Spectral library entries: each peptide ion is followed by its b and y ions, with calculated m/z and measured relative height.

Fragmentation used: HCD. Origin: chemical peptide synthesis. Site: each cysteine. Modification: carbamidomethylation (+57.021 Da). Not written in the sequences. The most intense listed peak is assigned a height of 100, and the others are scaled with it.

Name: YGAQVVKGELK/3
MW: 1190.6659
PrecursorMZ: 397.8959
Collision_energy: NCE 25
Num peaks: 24
147.113 6 y1
221.092 5 b2
260.197 13 y2
287.682 1 y5++
292.129 1 b3
337.216 1 y6++
386.750 2 y7++
389.239 1 y3
420.188 2 b4
446.261 8 y4
450.779 8 y8++
466.745 1 b9++
486.298 17 y9++
514.809 100 y10++
519.256 2 b5
523.287 1 b10++
574.356 9 y5
618.325 1 b6
673.424 11 y6
746.420 1 b7
772.493 10 y7
803.441 1 b8
900.551 1 y8
932.484 1 b9

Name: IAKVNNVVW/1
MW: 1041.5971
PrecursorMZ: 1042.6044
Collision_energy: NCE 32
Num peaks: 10
185.128 5 b2
304.166 8 y2
313.223 27 b3
412.292 71 b4
526.335 36 b5
640.378 47 b6
739.446 100 b7
838.515 66 b8
858.483 13 y7
929.520 7 y8

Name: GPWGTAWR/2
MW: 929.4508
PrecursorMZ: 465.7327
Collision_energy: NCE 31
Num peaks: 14
155.081 44 b2
175.119 12 y1
341.161 7 b3
361.198 4 y2
388.696 1 y6++
398.182 5 b4
432.235 9 y3
437.222 14 y7++
499.230 1 b5
533.283 17 y4
570.267 1 b6
590.305 100 y5
776.384 70 y6
873.437 1 y7

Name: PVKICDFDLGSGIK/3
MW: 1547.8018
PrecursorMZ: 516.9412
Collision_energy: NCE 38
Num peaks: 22
147.113 51 y1
197.128 25 b2
260.197 17 y2
317.218 28 y3
325.223 17 b3
357.186 28 b6++
404.250 24 y4
430.720 4 b7++
438.307 17 b4
461.272 100 y5
488.234 25 b8++
574.356 70 y6
598.338 6 b5
676.848 14 y12++
689.383 72 y7
713.365 17 b6
726.382 4 y13++
836.451 19 y8
951.478 14 y9
975.460 14 b8
1111.509 18 y10
1224.593 14 y11

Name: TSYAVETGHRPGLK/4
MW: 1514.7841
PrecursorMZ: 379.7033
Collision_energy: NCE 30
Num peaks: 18
147.113 76 y1
189.087 41 b2
260.197 16 y2
317.218 6 y3
352.150 31 b3
354.219 48 y6++
382.730 54 y7++
414.271 69 y4
423.187 26 b4
433.254 100 y8++
497.775 70 y9++
547.309 67 y10++
570.372 33 y5
582.828 73 y11++
707.431 24 y6
764.453 53 y7
865.500 53 y8
994.543 39 y9

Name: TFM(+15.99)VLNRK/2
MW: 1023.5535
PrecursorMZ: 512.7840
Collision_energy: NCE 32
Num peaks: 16
147.113 11 y1
249.123 57 b2
265.674 1 y4++
303.214 8 y2
315.208 2 y5++
388.726 88 y6++
396.159 26 b3
417.257 35 y3
439.731 1 b7++
462.260 45 y7++
495.227 7 b4
530.341 81 y4
629.409 97 y5
776.445 100 y6
878.455 2 b7
923.513 3 y7

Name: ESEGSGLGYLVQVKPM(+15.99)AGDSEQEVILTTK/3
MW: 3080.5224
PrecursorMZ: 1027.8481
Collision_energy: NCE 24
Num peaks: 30
147.113 3 y1
217.082 6 b2
248.160 3 y2
346.124 4 b3
349.208 7 y3
462.292 4 y4
490.178 6 b5
547.199 4 b6
575.376 5 y5
660.284 14 b7
717.305 6 b8
817.901 29 y15++
880.368 7 b9
881.938 50 b17++
881.948 50 y16++
931.482 23 y17++
993.452 10 b10
995.512 62 y18++
1045.046 63 y19++
1092.521 10 b11
1101.588 55 y20++
1183.120 29 y21++
1211.630 100 y22++
1268.172 15 y23++
1296.683 30 y24++
1319.648 12 b13
1319.669 12 y12
1340.199 11 y25++
1368.710 14 y26++
1634.794 13 y15

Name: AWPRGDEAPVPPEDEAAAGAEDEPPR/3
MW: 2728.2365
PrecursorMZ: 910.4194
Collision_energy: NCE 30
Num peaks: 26
175.119 2 y1
258.124 2 b2
369.224 18 y3
442.206 2 b8++
490.733 6 b9++
498.267 12 y4
588.793 2 b11++
613.294 3 y5
742.337 4 y6
777.339 5 y15++
812.369 4 b7
813.374 6 y7
823.876 2 b15++
825.866 100 y16++
870.395 20 y8
883.406 15 b8
894.913 4 b17++
930.432 2 b18++
941.432 14 y9
1012.469 10 y10
1079.527 70 b10
1083.506 9 y11
1212.549 4 y12
1327.576 4 y13
1553.671 8 y15
1650.724 4 y16